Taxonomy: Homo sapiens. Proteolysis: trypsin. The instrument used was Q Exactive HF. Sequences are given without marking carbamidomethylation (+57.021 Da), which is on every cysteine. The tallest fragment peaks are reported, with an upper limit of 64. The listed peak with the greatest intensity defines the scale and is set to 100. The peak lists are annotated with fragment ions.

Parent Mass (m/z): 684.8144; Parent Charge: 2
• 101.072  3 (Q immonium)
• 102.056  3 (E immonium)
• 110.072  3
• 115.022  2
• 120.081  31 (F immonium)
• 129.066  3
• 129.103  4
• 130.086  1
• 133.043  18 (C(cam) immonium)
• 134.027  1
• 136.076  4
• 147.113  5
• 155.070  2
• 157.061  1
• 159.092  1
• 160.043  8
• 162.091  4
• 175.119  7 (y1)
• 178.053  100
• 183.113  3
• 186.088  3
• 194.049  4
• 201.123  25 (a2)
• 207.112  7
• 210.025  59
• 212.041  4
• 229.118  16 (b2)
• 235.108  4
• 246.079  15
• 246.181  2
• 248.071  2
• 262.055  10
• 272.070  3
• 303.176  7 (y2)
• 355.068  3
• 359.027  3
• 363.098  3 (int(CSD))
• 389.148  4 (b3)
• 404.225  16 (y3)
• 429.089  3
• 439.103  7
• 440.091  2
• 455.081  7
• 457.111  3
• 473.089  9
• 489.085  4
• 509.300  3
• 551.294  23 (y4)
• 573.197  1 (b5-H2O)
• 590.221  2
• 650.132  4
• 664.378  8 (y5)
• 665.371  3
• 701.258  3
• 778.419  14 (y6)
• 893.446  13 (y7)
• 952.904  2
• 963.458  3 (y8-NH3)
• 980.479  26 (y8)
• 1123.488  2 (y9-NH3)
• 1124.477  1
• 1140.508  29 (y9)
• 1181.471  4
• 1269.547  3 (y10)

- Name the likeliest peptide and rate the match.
  VECSDNLFTQR [high]

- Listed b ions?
  b2 and b3.